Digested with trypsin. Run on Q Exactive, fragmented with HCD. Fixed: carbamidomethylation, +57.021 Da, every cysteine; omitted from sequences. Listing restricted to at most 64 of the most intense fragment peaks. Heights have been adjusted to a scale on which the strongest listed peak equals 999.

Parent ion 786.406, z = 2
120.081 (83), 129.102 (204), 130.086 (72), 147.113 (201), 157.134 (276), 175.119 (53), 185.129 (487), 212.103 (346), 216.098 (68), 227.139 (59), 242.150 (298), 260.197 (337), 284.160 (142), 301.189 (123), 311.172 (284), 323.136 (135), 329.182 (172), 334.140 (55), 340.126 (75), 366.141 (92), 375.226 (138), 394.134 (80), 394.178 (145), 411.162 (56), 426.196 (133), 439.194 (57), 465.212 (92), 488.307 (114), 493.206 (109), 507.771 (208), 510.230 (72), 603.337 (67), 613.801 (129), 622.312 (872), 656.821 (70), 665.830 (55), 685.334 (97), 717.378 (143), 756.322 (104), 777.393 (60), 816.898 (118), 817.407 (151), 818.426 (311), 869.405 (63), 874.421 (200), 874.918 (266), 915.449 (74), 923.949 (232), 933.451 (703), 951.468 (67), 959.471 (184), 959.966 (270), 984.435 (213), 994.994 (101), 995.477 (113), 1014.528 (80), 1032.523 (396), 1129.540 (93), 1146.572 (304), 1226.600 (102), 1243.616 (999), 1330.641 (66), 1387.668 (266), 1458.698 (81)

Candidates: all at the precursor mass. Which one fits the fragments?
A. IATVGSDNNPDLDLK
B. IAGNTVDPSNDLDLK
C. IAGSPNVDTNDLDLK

Best fit: C
b and y ions matched to peaks: 8 for A, 12 for B and 19 for C.

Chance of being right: 90%
Peak labels:
- y1-H2O, 129.10
- y1-NH3, 130.09
- y1, 147.11
- a2, 157.13
- b2, 185.13
- internal PN, 212.10
- internal TN, 216.10
- b3, 242.15
- y2, 260.20
- a4, 301.19
- b4-H2O, 311.17
- b4, 329.18
- y3, 375.23
- internal PNVD, 426.20
- y4, 488.31
- y5, 603.34
- y11-NH3^2+, 613.80
- y11^2+, 622.31
- y12-H2O^2+, 656.82
- y12^2+, 665.83
- y13-H2O^2+, 685.33
- y6, 717.38
- parent-H2O^2+, 777.39
- y7, 818.43
- y8-H2O, 915.45
- y8, 933.45
- y9, 1032.52
- y10-NH3, 1129.54
- y10, 1146.57
- y11-NH3, 1226.60
- y11, 1243.62
- y12, 1330.64
- y13, 1387.67
- y14, 1458.70